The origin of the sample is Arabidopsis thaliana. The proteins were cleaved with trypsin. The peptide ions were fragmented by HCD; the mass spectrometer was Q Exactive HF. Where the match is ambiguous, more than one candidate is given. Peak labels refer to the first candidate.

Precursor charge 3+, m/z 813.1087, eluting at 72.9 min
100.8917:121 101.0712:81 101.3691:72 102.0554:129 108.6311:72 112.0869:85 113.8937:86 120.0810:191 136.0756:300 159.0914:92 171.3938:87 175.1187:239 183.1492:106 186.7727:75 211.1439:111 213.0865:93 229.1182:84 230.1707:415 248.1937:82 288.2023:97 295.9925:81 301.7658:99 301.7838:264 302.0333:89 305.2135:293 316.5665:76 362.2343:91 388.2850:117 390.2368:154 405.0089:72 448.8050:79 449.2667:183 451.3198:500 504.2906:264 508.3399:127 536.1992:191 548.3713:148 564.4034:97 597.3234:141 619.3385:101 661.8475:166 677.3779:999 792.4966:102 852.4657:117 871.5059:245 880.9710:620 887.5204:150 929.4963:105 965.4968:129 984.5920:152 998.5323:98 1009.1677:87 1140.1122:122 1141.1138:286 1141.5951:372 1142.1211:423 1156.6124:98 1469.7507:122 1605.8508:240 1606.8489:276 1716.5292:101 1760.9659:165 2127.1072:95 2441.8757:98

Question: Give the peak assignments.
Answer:
- 451.3198: y1
- 508.3399: y2
- 390.2368: y4(2+)
- 504.2906: y6(2+)
- 597.3234: y8(2+)
- 661.8475: y9(2+)
- 880.9710: y13(2+)
- 362.2343: b1
- 449.2667: b2
- 677.3779: b4
- 887.5204: b6
- 965.4968: b15(2+)
- 102.0554: imm(E)
- 112.0869: imm(R-17)
- 305.2135: tag ion

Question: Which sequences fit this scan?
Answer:
- [TMTpro]-GSIDPLLDEADIDRDGK[TMTpro] [99%]

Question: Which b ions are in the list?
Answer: b1, b2, b4, b6 and b15.

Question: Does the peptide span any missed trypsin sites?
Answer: The chain stayed uncut after R14, which makes 1.